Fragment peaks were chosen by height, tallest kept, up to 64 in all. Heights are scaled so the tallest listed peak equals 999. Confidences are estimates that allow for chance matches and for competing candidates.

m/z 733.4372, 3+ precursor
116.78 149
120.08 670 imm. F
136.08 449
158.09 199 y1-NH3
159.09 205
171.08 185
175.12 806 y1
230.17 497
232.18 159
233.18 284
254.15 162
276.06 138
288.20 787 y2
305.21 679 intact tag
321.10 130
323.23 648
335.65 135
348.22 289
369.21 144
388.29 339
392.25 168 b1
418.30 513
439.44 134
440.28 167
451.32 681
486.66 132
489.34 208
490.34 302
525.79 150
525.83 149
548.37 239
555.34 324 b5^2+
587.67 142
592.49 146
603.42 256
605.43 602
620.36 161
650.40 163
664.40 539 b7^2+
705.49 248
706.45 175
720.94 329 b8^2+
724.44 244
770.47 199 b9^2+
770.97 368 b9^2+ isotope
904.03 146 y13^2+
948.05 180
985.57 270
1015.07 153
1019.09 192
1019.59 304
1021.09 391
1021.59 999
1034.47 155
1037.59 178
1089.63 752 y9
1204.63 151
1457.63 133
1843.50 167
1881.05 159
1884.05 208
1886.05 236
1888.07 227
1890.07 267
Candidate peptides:
1. (tmtpro)-SGK(tmtpro)LDAFLVLEQ(deam)LR (confidence 98%)
Modified residues: a TMTpro tag on the N-terminus, a TMTpro tag on K3 and deamidation on Q12
Formula: C88[13C]14H170N20[15N]4O28
Calculated mass: 2197.2967 Da
Mass error: -3.2 ppm
Intensity explained: 31%
Backbone bonds with an ion: 7 of 13
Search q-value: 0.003
Source protein: Myosin-11 (MYH11, P35749)
Protein's organism: Homo sapiens
Neutral mass: 2197.290 Da
Residues whose order the peaks leave open: G2-D5, A6-F7, L10-Q12

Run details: The sample was prepared from Homo sapiens. Proteolysis: trypsin. The peptide ions were fragmented by HCD; the mass spectrometer was Orbitrap Exploris 480.